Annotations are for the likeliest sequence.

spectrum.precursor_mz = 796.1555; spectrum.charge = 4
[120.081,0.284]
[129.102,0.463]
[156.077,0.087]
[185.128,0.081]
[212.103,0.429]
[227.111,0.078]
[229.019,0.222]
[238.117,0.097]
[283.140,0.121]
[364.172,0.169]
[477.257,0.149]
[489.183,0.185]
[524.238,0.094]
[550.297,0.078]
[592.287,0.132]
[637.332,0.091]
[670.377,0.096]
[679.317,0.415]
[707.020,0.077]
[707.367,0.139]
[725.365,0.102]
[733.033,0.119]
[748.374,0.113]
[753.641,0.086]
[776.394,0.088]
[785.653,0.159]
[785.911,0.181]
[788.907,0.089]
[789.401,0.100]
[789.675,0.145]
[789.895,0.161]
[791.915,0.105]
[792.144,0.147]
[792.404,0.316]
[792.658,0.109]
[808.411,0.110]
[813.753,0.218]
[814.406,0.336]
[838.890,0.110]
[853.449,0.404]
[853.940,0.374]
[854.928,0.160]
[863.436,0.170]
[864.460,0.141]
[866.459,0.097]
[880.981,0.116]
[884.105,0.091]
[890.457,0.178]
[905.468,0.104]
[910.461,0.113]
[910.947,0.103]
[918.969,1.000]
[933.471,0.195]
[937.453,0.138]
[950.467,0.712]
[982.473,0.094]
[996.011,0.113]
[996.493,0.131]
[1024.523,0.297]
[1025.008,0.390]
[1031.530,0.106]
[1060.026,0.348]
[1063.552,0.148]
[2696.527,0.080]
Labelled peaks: 156.08 = y(1), 227.11 = y(2), 364.17 = y(3), 477.26 = y(4), 592.29 = y(5), 679.32 = y(6), 792.40 = y(7), 863.44 = y(8), 950.47 = y(9), 1063.55 = y(10), 670.38 = b(6), 853.45 = b(16)^2, 918.97 = b(17)^2, 1024.52 = b(19)^2, 1060.03 = b(20)^2, 707.02 = b(20)^3, 910.46 = b(17)-NH3^2, 791.92 = prec-NH3^4, 283.14 = internal-PNA
Interpretation: KK(cam)VADALTNAVAHVDDMPNALSALSDLHAH
Conf.: long shot
Other contenders: KKVAD(cam)ALTNAVAHVDDMPNALSALSDLHAH (long shot); KKVADALTNAVAH(cam)VDDMPNALSALSDLHAH (long shot); KKVADALTNAVAHVD(cam)DMPNALSALSDLHAH (long shot)
These differ only in where the modification sits.

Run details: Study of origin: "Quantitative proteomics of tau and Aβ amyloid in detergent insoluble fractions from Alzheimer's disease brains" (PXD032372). The specimen is from Homo sapiens. Sample details: material: frontal cortex; clinical group: Alzheimer's disease. Digest: Lys-N. Acquisition: HCD on Orbitrap Eclipse.